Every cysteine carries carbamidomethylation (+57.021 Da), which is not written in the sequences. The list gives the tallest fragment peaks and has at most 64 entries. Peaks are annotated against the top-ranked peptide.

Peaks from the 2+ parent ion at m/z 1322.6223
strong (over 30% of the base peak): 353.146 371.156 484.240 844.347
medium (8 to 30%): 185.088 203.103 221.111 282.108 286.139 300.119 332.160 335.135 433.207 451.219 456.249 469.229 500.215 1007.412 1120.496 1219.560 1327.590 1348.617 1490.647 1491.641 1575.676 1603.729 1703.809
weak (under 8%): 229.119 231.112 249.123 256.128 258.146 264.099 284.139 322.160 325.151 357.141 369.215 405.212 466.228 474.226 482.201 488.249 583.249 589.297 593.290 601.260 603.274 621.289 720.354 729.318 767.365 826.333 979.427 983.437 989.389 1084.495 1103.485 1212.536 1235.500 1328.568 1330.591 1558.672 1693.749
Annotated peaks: 221.111: y2 +TT, 322.160: y3 +T, 469.229: y4 +F, 300.119: b3 +DPS, 371.156: b4 +A, 484.240: b5 +I, 767.365: b7 +PW, 983.437: b9 +SE, 1084.495: b10 +T, 1212.536: b12 +GA, 1327.590: b13 +D, 1490.647: b14 +Y, 1603.729: b15 +I, 203.103: y2-H2O, 451.219: y4-H2O, 282.108: b3-H2O, 353.146: b4-H2O, 466.228: b5-H2O, 229.119: internal VE, 231.112: internal FT-H2O, 249.123: internal FT, 256.128: internal PSA, 258.146: internal TGV, 284.139: internal PW, 369.215: internal PSAI, 405.212: internal TGVF, 500.215: internal PWSE, 601.260: internal PWSET, 1491.641: b14 isotope
First choice: DPSAIPWSETGADYIVESTGVFTTT
How sure: 0.99
Not ruled out: nothing close
Mods: none | Chemical formula: C118H174N26O43 | Monoisotopic mass: 2643.2228 Da | Mass error: +2.7 ppm | Intensity explained: 59% | Bonds covered: 13 of 24 | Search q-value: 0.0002 | Organism: Sordaria macrospora | Measured neutral mass: 2643.230 Da | Residues the ladder does not order: D1-S3, P6-W7, S8-E9, G11-A12, V16-V21

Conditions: The sample derives from Sordaria macrospora. Recorded for this sample: strain: R19027 (wild type); genotype: wild type; genome: PRJNA391581; material: mycelium; time: 7 days; medium: BMM liquid medium; method: trypsin digestion, pH 8. The protease used was trypsin.